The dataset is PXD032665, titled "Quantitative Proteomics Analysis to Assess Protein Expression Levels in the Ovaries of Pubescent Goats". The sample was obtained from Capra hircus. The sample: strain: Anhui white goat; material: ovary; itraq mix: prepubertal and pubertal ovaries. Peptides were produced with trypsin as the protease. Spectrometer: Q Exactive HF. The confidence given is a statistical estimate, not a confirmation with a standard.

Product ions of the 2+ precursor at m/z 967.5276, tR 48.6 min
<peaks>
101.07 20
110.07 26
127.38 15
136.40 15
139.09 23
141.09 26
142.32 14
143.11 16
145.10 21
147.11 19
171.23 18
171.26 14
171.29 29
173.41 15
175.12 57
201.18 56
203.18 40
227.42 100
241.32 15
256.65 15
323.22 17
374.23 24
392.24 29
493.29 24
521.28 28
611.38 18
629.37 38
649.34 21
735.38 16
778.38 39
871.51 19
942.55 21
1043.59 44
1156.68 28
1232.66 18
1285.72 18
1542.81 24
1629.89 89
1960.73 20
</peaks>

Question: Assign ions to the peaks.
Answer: 175.12 y1 +R; 629.37 y5; 871.51 y7 +LE; 942.55 y8 +A; 1043.59 y9 +T; 1156.68 y10 +I; 1285.72 y11 +E; 1542.81 y13 +EQ; 392.24 b1 +(+304.21)-S; 521.28 b2 +E; 649.34 b3 +Q; 778.38 b4 +E; 493.29 a2; 101.07 imm. Q

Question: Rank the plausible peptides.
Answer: (+304.21)-SEQEITALEQNVIR (prob. 99%)

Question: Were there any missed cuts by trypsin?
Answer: Missed cleavages: none.

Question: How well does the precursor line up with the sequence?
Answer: Computed m/z 967.5284, giving -0.9 ppm error.

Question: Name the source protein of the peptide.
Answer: LRR binding FLII interacting protein 1 (LRRFIP1, A0A452DSM9), residues 330 to 343.

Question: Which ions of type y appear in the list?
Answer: y1, y5, y7, y8, y9, y10, y11 and y13.